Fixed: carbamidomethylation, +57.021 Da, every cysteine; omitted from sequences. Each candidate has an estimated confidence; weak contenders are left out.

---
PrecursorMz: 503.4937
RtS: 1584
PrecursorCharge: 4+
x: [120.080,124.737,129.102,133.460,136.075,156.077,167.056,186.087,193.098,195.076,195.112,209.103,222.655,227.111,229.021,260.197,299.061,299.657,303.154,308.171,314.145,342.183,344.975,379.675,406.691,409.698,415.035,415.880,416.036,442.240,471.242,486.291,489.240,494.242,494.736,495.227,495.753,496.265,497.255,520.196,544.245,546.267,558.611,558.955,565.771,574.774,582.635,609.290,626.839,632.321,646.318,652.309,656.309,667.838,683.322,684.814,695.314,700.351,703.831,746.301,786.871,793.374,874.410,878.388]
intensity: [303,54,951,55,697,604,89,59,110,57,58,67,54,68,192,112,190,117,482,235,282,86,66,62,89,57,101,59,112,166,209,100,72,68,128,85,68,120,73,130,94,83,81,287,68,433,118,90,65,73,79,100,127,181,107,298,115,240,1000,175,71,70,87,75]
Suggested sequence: GQRPGFGYGGRASDYKSAH - secure
Molecular formula: C87H127N29O27
Error: +0.0 ppm
Protein: Myelin basic protein (MBP, P02686)
Observed mass: 2009.946 Da
Cleavage: one end was not made by the enzyme
Residues whose order the peaks leave open: G1-Q2, A12-S13
Peak identities: 120.080 -> imm. F, 136.075 -> imm. Y, 156.077 -> y1+, 186.087 -> b2+, 209.103 -> y2-H2O+, 227.111 -> y2+, 303.154 -> y5++, 314.145 -> y3+, 342.183 -> b3+, 442.240 -> y4+, 489.240 -> b10++, 496.265 -> b5+, 546.267 -> y10++, 565.771 -> y11-H2O++, 574.774 -> y11++, 609.290 -> y17+++, 646.318 -> b13++, 656.309 -> y12++, 683.322 -> b7-NH3+, 684.814 -> y13++, 695.314 -> b14-NH3++, 700.351 -> b7+, 703.831 -> b14++, 786.871 -> y15++, 878.388 -> y8+

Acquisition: The sample comes from Homo sapiens. Sarkosyl-insoluble pellets from frontal cortex of Alzheimer's disease brains were analysed by quantitative proteomics to measure amyloid-beta and tau peptides and their modifications. All runs are from AD brains; there is no control group. Digestion: Lys-N. Measured on Orbitrap Eclipse (HCD).